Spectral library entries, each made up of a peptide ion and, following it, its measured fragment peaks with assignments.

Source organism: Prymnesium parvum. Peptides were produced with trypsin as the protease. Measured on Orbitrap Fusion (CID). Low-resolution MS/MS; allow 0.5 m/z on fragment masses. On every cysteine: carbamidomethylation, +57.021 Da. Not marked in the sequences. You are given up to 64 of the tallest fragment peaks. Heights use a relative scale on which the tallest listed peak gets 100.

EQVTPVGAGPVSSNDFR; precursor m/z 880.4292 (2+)
258.11 / 2 b2+; 311.18 / 3; 322.23 / 11 y2+; 325.16 / 2;
339.18 / 9 b3-H2O+; 357.15 / 4 b3+; 412.27 / 2; 422.18 / 7;
423.20 / 2; 426.19 / 2; 440.28 / 28 b4-H2O+; 441.27 / 2;
458.23 / 10 b4+; 525.34 / 2; 537.13 / 2; 551.32 / 4 y4+;
578.37 / 3; 601.34 / 3; 608.31 / 3; 618.32 / 2;
619.28 / 3; 636.41 / 11 b6-H2O+; 638.29 / 8 y5+; 651.81 / 35 y13++;
652.31 / 2; 654.34 / 10 b6+; 693.33 / 4 b7-H2O+; 702.38 / 19 y14++;
702.70 / 2; 711.25 / 2 b7+; 725.32 / 27 y6+; 751.86 / 5 y15++;
755.38 / 3; 763.55 / 1; 764.40 / 13 b8-H2O+; 765.32 / 2;
773.42 / 7; 782.35 / 16 b8+; 791.49 / 4; 821.41 / 5 b9-H2O+;
839.50 / 7 b9+; 862.52 / 9; 871.26 / 7; 871.83 / 2;
921.48 / 22 y8+; 978.50 / 57 y9+; 981.54 / 3; 1017.53 / 4 b11-H2O+;
1035.55 / 11 b11+; 1049.55 / 14 y10+; 1104.64 / 1 b12-H2O+; 1106.53 / 67 y11+;
1107.34 / 1 y11+ 13C; 1122.38 / 2; 1122.71 / 2 b12+; 1205.61 / 3 y12+;
1302.22 / 2; 1302.68 / 100 y13+; 1303.69 / 2 y13+ 13C; 1323.72 / 1 b14+;
1403.75 / 23 y14+; 1438.69 / 7 b15+; 1502.80 / 6 y15+; 1585.66 / 4 b16+
Match confidence: near certain